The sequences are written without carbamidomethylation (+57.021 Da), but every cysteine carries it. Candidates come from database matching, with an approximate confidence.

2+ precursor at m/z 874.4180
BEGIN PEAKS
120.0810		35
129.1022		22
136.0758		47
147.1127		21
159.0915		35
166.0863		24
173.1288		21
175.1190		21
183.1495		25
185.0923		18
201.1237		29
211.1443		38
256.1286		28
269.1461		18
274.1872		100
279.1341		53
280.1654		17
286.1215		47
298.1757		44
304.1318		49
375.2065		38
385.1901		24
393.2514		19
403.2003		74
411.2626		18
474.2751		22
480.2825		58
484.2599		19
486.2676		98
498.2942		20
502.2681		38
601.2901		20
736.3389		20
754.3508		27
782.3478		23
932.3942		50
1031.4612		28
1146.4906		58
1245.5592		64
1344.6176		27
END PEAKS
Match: VPTAM(+15.99)WSGGQDVVADAK
Probability: 0.85
Elemental formula: C75H118N20O26S; Error: -1.9 ppm; Bond coverage: 6 of 16; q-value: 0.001; From protein: Lipase member K (Lipk, Q8BM14); Species: Mus musculus; Precursor neutral mass: 1746.821 Da
Fragment annotation: y1 (147.1127), b3 (298.1757), b10 (1031.4612), b11 (1146.4906), b12 (1245.5592), b13 (1344.6176), y1-18 (129.1022), y2-17 (201.1237), b3-18 (280.1654), imm(W) (159.0915)

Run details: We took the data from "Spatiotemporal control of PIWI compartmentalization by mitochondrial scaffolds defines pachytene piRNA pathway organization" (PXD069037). Sampled organism(s): Mus musculus. Testis lysates immunoprecipitated with anti-ASZ1 or rabbit IgG on Protein A agarose; SDS elution, SP3 trypsin digestion; C18 PepMap 35-min gradient; Q Exactive HF-X, top-10 HCD DDA. Experimental condition: material: testis; genotype: wild type; time: adult; extract: immunoprecipitate. Digest: trypsin. Multiply charged fragments may be listed at their singly charged m/z, since the data were charge-deconvoluted.